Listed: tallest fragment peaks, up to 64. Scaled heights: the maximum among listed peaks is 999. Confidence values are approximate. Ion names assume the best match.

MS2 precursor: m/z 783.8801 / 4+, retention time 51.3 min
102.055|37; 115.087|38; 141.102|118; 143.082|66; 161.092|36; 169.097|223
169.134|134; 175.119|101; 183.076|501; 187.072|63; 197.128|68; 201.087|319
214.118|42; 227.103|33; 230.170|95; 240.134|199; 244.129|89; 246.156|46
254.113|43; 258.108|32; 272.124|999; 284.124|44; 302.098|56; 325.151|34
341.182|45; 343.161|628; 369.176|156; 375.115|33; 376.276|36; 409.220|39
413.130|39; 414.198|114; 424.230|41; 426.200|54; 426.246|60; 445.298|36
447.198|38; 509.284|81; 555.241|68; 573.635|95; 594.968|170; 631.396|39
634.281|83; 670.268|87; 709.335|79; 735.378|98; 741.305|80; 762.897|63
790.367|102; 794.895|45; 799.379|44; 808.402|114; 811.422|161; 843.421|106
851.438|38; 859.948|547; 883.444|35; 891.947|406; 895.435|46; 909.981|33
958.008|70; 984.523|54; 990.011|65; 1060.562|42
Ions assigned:
y1 +R	175.119
y4 +PGP	426.246
y7 +PEM(ox)	799.379
y12²⁺	794.895
y13²⁺ +P	843.421
y14²⁺ +P	891.947
y14³⁺	594.968
y16²⁺ +PV	990.011
b2 +(ac)-SA	201.087
b3 +A	272.124
b4 +A	343.161
b5 +A	414.198
y4-NH3	409.220
y5-CH4SO	509.284
y7-CH4SO	735.378
y12-CH4SO²⁺	762.897
y13-CH4SO²⁺	811.422
y14-CH4SO²⁺	859.948
y16-CH4SO²⁺	958.008
b2-H2O	183.076
b3-H2O	254.113
b4-H2O	325.151
a1	102.055
a3	244.129
int(AA-CO)	115.087
int(AP-CO)	141.102
int(AA)	143.082
int(AP)	169.097
int(PV-CO)	169.134
int(EG)	187.072
int(PV)	197.128
int(AAA)	214.118
int(EP)	227.103
int(AAP)	240.134
int(AEG)	258.108
int(DAP)	284.124
int(GED)	302.098
int(PAAE)	369.176
int(PAAEG)	426.200
int(PAAEGE)	555.241
intact tag	230.170
Proposed peptide: (ac)-SAAAAPAAEGEDAPVPPSSEK(tmt)EPEM(ox)PGPR (confidence 90%)
Mods: acetylation on the N-terminus, a TMT 6/10/11-plex tag on K21 and oxidation on M25 | Calculated monoisotopic mass: 3131.4920 Da | Mass error: -0.2 ppm | Matched intensity: 83% | Backbone bonds with an ion: 11 of 28 | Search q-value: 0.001 | From protein: Protein DEK (Dek, Q7TNV0) | Protein positions: 2-30 | Organism: Mus musculus | Precursor neutral mass: 3131.491 Da | Stretches of unproven order: S1-A2, P6-A13, P14-V15, S18-E22, P23-M25, P26-P28

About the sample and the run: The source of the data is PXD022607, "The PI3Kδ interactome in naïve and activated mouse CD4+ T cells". Species sampled: Mus musculus. Recorded for this sample: material: CD4+ T cell blasts; extract: streptavidin affinity purification; mixed: p110δ-AviTag vs control pull-down, unstimulated vs TCR-stimulated. Protease: trypsin. The instrument in this experiment was Q Exactive Plus; ions were fragmented by HCD.